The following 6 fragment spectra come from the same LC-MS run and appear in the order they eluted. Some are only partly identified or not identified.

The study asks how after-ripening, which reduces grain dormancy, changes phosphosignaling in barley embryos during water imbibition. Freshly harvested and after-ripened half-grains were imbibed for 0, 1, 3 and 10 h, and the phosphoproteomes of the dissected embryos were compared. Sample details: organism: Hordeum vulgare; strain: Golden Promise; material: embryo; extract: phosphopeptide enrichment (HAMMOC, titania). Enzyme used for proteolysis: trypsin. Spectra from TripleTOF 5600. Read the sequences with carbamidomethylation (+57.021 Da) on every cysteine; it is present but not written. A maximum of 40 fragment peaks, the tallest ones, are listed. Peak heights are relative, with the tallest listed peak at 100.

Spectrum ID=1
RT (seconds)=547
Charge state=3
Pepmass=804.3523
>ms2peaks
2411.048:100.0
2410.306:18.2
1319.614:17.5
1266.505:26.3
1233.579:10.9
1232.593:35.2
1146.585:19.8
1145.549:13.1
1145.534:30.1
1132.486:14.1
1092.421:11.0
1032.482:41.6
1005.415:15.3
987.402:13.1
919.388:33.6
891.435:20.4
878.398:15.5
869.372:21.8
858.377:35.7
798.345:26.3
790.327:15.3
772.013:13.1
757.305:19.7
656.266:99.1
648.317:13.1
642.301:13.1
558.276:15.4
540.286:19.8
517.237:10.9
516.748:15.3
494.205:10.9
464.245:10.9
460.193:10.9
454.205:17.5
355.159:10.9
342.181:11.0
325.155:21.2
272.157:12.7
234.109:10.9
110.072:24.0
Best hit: M[+15.9949]EEERVELLSSSM[+15.9949]TTPTSS[+79.9663]GK (confidence 45%) / M[+15.9949]EEERVELLSSSM[+15.9949]TTPTS[+79.9663]SGK (confidence 45%) / M[+15.9949]EEERVELLSSSM[+15.9949]TTPT[+79.9663]SSGK (confidence 10%)
Annotation for the leading candidate: 454.205 -> y9-H3PO4++, 460.193 -> b7++, 494.205 -> y9-H2O++, 656.266 -> y6, 757.305 -> y7, 790.327 -> b6, 798.345 -> p-H2O+++, 858.377 -> y8, 869.372 -> b15-H2O++, 878.398 -> b15++, 919.388 -> b7, 987.402 -> y9-H2O, 1005.415 -> y9, 1032.482 -> b8, 1092.421 -> y10, 1132.486 -> y20++, 1145.549 -> b9, 1232.593 -> b10, 1266.505 -> y12, 1319.614 -> b11, 2411.048 -> p

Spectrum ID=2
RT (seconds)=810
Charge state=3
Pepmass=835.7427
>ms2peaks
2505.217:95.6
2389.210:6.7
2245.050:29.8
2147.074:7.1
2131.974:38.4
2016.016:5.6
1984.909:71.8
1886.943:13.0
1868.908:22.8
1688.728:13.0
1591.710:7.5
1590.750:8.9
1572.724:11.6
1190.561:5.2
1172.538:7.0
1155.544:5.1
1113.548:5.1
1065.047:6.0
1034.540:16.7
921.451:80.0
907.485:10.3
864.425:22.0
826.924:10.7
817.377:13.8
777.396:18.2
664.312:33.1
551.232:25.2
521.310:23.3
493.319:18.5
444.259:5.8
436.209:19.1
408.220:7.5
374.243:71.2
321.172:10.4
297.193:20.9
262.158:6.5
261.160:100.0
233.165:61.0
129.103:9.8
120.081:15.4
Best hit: LFLFPAKPESS[+79.9663]SSLGSLLDDSSK (confidence 30%) / LFLFPAKPES[+79.9663]SSSLGSLLDDSSK (confidence 25%) / LFLFPAKPESSS[+79.9663]SLGSLLDDSSK (confidence 25%) / LFLFPAKPESSSS[+79.9663]LGSLLDDSSK (confidence 15%)
Annotation for the leading candidate: 120.081 -> F immonium, 129.103 -> y1-H2O, 233.165 -> a2, 261.160 -> b2, 297.193 -> PAK internal, 321.172 -> y3, 374.243 -> b3, 436.209 -> y4, 444.259 -> FPAK internal, 493.319 -> a4, 521.310 -> b4, 551.232 -> y5, 664.312 -> y6, 777.396 -> y7, 864.425 -> y8, 921.451 -> y9, 1034.540 -> y10, 1590.750 -> y16-H3PO4, 1688.728 -> y16, 1886.943 -> y19-H3PO4, 1984.909 -> y19, 2131.974 -> y20, 2147.074 -> y21-H3PO4, 2245.050 -> y21, 2505.217 -> p

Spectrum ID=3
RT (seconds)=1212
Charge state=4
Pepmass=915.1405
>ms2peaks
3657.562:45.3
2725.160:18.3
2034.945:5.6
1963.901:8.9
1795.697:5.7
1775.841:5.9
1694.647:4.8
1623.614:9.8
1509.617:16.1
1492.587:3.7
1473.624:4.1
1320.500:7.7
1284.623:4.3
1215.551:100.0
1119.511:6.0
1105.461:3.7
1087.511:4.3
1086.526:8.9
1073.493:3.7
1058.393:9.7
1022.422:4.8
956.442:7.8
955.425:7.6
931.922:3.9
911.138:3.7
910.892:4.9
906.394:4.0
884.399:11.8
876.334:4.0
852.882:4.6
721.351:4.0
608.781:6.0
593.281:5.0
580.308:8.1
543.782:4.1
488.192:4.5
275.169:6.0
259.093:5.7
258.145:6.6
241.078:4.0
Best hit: AKHDSDSDSDFDSSEATSAPRS[+79.9663]PTPLEEEVDQK (confidence 70%) / AKHDSDSDSDFDSSEATSAPRSPT[+79.9663]PLEEEVDQK (confidence 10%) / AKHDSDSDSDFDSSEATS[+79.9663]APRSPTPLEEEVDQK (confidence 5%)
Annotation for the leading candidate: 258.145 -> y2-NH3, 275.169 -> y2, 852.882 -> y14++, 910.892 -> p-NH3++++, 911.138 -> p-NH3++++ isotope, 931.922 -> y16++, 1058.393 -> b10, 1073.493 -> y19-H2O++, 1086.526 -> y9, 1284.623 -> y11, 1320.500 -> b12, 1623.614 -> b15, 1694.647 -> b16, 1775.841 -> y15, 1795.697 -> b17, 1963.901 -> y17, 2034.945 -> y18

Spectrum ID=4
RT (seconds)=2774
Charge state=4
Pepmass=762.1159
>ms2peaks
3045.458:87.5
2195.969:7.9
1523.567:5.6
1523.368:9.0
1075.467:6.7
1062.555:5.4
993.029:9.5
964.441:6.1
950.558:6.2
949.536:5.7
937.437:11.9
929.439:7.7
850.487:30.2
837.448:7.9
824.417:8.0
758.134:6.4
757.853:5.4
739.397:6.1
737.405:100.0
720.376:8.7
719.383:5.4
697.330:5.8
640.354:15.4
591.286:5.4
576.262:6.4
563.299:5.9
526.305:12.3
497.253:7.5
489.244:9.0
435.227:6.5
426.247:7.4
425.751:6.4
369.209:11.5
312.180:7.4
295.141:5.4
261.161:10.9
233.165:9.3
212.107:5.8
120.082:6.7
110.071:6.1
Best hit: IFNNSSGSSS[+79.9663]PVDGRPADEVVLPNTLHR (confidence 40%) / IFNNS[+79.9663]SGSSSPVDGRPADEVVLPNTLHR (confidence 15%) / IFNNSS[+79.9663]GSSSPVDGRPADEVVLPNTLHR (confidence 10%) / IFNNSSGS[+79.9663]SSPVDGRPADEVVLPNTLHR (confidence 10%) / another sequence or form (confidence 25%)
Annotation for the leading candidate: 110.071 -> H immonium, 120.082 -> F immonium, 233.165 -> a2, 261.161 -> b2, 312.180 -> y2, 369.209 -> y6++, 425.751 -> y7++, 489.244 -> b4, 526.305 -> y4, 640.354 -> y5, 719.383 -> y6-H2O, 720.376 -> y6-NH3, 737.405 -> y6, 757.853 -> p-NH3++++, 837.448 -> y15++, 850.487 -> y7, 993.029 -> y18++, 2195.969 -> b21, 3045.458 -> p

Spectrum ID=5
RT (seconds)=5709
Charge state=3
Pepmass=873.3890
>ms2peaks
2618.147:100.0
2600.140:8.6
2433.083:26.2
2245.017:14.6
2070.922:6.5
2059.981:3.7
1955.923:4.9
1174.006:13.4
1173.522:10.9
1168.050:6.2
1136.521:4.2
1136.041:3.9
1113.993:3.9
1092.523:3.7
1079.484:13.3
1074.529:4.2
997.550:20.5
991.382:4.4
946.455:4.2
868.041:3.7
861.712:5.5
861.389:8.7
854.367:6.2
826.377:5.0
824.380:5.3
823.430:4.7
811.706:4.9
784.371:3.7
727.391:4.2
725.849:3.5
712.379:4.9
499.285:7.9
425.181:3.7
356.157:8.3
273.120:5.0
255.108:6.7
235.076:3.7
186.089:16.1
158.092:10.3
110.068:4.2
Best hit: NASTSSDM[+15.9949]SSLASQGT[+79.9663]PSNSAPLRR (confidence 60%) / NASTSSDM[+15.9949]SSLAS[+79.9663]QGTPSNSAPLRR (confidence 30%)
Annotation for the leading candidate: 158.092 -> a2, 186.089 -> b2, 235.076 -> M[+15.9949]S internal, 255.108 -> b3-H2O, 273.120 -> b3, 356.157 -> b4-H2O, 499.285 -> y9++, 712.379 -> y14-H3PO4++, 725.849 -> y13++, 997.550 -> y9, 1079.484 -> y20++, 1113.993 -> y21-H2O++, 1168.050 -> y23-H3PO4++, 1173.522 -> y22++, 1955.923 -> y18, 2059.981 -> y20-H3PO4, 2070.922 -> y19, 2245.017 -> y21, 2433.083 -> y23, 2618.147 -> p

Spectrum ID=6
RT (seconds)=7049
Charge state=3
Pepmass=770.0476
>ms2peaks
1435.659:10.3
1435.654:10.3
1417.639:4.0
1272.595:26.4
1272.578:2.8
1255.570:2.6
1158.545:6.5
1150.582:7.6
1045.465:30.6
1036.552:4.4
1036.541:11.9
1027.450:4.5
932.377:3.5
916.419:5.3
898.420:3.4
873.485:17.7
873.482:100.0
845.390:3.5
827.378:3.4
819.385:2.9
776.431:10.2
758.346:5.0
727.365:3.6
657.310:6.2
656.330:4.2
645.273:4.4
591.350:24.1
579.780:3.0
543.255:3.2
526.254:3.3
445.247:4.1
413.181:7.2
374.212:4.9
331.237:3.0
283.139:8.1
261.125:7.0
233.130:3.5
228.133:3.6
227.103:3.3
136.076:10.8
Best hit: LPEWMTSAELNYPGQPYLAK (confidence 98%)
Molecular formula: C107H158N24O31S
Monoisotopic mass: 2307.1246 Da
Precursor mass error: -1.6 ppm
Order taken from the database: L1-M5, G14-Q15, P16-Y17, L18-K20
Annotation: 136.076 -> Y immonium, 227.103 -> PE internal, 228.133 -> LN internal, 233.130 -> YP-CO internal, 261.125 -> YP internal, 283.139 -> PGQ internal, 331.237 -> y3, 413.181 -> PEW internal, 445.247 -> PYLA internal, 543.255 -> PGQPY internal, 591.350 -> y5, 645.273 -> PEWMT internal, 657.310 -> b5, 758.346 -> b6, 776.431 -> y7, 827.378 -> b7-H2O, 845.390 -> b7, 873.482 -> y8, 898.420 -> b8-H2O, 916.419 -> b8, 1027.450 -> b9-H2O, 1036.541 -> y9, 1045.465 -> b9, 1150.582 -> y10, 1158.545 -> b10, 1255.570 -> b11-NH3, 1272.595 -> b11, 1417.639 -> b12-H2O, 1435.654 -> b12